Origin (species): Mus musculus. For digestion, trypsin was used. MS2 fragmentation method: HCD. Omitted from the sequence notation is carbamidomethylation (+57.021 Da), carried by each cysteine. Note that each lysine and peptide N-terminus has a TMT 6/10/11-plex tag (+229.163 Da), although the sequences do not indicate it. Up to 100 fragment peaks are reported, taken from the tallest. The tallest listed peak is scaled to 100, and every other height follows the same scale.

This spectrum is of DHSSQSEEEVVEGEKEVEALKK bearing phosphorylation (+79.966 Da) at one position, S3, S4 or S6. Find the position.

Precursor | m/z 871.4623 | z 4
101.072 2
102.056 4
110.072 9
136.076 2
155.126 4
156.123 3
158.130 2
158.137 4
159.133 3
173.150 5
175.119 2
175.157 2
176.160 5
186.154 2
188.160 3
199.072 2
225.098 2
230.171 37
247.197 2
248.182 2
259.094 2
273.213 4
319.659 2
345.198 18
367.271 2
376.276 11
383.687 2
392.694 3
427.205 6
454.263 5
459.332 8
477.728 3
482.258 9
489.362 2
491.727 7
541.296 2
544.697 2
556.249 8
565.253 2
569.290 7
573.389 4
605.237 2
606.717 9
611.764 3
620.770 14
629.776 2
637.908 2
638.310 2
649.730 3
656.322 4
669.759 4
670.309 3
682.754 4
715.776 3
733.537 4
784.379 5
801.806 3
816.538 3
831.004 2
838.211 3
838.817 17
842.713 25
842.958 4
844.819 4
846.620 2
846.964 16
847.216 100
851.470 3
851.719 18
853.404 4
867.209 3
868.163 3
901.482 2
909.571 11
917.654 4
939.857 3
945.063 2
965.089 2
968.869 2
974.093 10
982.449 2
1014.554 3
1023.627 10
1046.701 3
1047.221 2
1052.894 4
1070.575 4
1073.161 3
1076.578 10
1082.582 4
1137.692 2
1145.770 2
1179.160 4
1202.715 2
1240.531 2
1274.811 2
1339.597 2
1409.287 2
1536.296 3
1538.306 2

S6, not S4, is consistent with b(5)++ at 392.694, b(4) at 656.322 and b(5) at 784.379. With the modification on S6 there is a fit to b(3) at 569.290, b(4) at 656.322 and b(5) at 784.379; with it on S3 there is not. Site = S6; peptide = DHSSQS(ph)EEEVVEGEKEVEALKK.

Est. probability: 0.95
Fragment ions:
376.276 → y(1)
733.537 → y(2)
367.271 → y(2)++
846.620 → y(3)
917.654 → y(4)
459.332 → y(4)++
1046.701 → y(5)
1145.770 → y(6)
573.389 → y(6)++
1274.811 → y(7)
637.908 → y(7)++
816.538 → y(8)++
544.697 → y(8)+++
909.571 → y(10)++
606.717 → y(10)+++
974.093 → y(11)++
649.730 → y(11)+++
1023.627 → y(12)++
682.754 → y(12)+++
1073.161 → y(13)++
715.776 → y(13)+++
1137.692 → y(14)++
801.806 → y(15)+++
844.819 → y(16)+++
345.198 → b(1)
482.258 → b(2)
569.290 → b(3)
656.322 → b(4)
784.379 → b(5)
392.694 → b(5)++
605.237 → b(8)++
669.759 → b(9)++
965.089 → y(11)-H2O++
638.310 → b(4)-H2O
319.659 → b(4)-H2O++
383.687 → b(5)-H2O++
853.404 → b(6)-H3PO4
427.205 → b(6)-H3PO4++
982.449 → b(7)-H3PO4
491.727 → b(7)-H3PO4++
556.249 → b(8)-H3PO4++
1240.531 → b(9)-H3PO4
620.770 → b(9)-H3PO4++
1339.597 → b(10)-H3PO4
670.309 → b(10)-H3PO4++
454.263 → a(2)
541.296 → a(3)
846.964 → parent-H3PO4++++
867.209 → parent-NH3++++
225.098 → internal-HS
259.094 → internal-EE
101.072 → imm(Q)
102.056 → imm(E)
110.072 → imm(H)
230.171 → cleaved tag